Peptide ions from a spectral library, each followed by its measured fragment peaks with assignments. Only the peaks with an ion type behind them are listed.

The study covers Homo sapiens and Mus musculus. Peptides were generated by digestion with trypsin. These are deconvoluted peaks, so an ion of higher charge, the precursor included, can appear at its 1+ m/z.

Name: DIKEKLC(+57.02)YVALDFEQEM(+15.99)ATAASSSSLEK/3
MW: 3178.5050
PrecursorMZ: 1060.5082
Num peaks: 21
120.080 9 imm(F)
129.102 34 y1-H2O
136.075 27 imm(Y)
147.112 17 y1
201.122 13 a2
444.223 16 b7++
650.329 13 y6
667.360 12 b11++
737.359 83 y7
808.395 44 y8
862.919 11 b14++
879.443 58 y9
980.476 91 y10
1051.520 100 y11
1149.581 30 b9
1198.539 36 y12
1220.611 16 b10
1327.604 26 y13
1333.694 11 b11
1448.722 29 b12
1455.650 12 y14
Confidence in the match: 0.99